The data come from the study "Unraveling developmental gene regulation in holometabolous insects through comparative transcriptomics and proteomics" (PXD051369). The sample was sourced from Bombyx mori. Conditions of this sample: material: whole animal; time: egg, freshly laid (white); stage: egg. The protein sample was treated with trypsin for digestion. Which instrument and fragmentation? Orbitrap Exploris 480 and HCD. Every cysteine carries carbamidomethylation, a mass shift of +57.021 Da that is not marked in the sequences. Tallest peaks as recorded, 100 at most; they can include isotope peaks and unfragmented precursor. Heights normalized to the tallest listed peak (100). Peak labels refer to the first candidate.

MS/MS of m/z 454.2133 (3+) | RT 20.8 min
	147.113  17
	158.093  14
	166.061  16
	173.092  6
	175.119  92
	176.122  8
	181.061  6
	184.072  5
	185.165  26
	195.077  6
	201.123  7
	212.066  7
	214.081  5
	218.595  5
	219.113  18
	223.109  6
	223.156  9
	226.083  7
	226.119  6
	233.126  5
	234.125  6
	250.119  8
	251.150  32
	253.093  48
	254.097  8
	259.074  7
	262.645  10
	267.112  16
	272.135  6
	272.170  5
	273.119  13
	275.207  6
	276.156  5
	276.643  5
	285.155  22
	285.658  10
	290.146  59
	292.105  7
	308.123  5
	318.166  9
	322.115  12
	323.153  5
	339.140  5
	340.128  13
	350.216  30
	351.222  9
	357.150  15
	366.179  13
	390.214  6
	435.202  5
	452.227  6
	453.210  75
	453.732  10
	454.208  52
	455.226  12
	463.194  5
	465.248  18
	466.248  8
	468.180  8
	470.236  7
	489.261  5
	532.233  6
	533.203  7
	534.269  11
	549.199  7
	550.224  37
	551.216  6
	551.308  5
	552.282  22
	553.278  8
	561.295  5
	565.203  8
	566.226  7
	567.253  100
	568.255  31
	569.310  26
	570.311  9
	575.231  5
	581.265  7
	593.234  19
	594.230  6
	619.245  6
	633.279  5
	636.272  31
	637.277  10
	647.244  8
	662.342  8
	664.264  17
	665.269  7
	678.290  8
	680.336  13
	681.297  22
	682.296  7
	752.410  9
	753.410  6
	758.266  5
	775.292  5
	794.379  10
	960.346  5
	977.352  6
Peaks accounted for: 158.09 y1-NH3, 175.12 y1, 176.12 y1 M+1, 185.17 a2, 218.60 y3-NH3(2+), 223.16 internal-IH-CO, 233.13 b4(2+), 251.15 internal-IH, 253.09 internal-HD, 254.10 internal-HD M+1, 272.14 y2-H2O, 273.12 y2-NH3, 276.64 b5(2+), 290.15 y2, 322.12 internal-HDS-H2O, 340.13 internal-HDS, 350.22 b3, 351.22 b3 M+1, 357.15 internal-QNN, 366.18 internal-IHD, 435.20 y3-H2O, 453.21 internal-IHDS, 465.25 b4, 466.25 b4 M+1, 534.27 b5-H2O, 550.22 y4-NH3, 552.28 b5, 566.23 y9-NH3(2+), 567.25 y4, 568.26 y4 M+1, 664.26 y5-NH3, 665.27 y5-NH3 M+1, 680.34 b6, 681.30 y5, 682.30 y5 M+1, 794.38 b7
Peptide matches:
#1 VIHDSQNNYDR (prob. 0.99)
PTMs: none; Monoisotopic mass: 1359.6167 Da; Bonds covered: 7 of 10; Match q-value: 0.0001; From protein: Vitellogenin (VG, Q27309); Position in protein: 156-166; Measured neutral mass: 1359.618 Da; Residues the ladder does not order: V1-H3, N8-Y9